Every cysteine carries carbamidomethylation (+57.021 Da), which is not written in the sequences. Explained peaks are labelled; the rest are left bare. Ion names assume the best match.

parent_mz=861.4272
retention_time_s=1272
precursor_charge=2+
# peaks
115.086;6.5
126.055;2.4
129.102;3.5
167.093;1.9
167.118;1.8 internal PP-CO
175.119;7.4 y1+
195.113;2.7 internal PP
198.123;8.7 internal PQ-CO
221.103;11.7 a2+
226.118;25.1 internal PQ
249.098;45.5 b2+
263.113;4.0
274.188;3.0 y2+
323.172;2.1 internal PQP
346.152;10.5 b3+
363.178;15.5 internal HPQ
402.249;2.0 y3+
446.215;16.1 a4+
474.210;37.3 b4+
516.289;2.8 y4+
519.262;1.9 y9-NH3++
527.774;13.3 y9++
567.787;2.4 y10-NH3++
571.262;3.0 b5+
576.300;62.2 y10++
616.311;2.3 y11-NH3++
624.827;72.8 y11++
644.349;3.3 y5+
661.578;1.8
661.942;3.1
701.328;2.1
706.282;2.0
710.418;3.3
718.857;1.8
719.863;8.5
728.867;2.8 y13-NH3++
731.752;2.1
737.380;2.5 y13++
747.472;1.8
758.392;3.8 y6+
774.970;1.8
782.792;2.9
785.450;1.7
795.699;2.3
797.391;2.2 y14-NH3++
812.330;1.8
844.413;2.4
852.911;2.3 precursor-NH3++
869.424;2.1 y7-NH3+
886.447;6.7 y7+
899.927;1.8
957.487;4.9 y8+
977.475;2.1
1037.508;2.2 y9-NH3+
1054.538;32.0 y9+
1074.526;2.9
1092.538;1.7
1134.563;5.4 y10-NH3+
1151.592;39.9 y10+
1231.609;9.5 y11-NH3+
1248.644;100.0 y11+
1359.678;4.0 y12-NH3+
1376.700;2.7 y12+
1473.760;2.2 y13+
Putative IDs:
1. [-17.0265]-QHPQPPPAQNQNQVR, probability 99%
PTMs: cyclisation to pyroglutamate on the N-terminus
Chemical formula: C73H112N26O23
Precursor mass error: +0.3 ppm
Bonds covered: 13 of 14
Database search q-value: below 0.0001
Source protein: Zyxin (Zyx, Q62523)
Location: 321-335
Organism: Mus musculus
Residues whose order the peaks leave open: Q1-H2

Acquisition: Organism of origin: Mus musculus. Experimental condition: material: keratinocytes; genotype: Cre-inducible TurboID-MAP3K1 transgenic. The digestion used trypsin. How were the spectra acquired? On Orbitrap Eclipse, using HCD.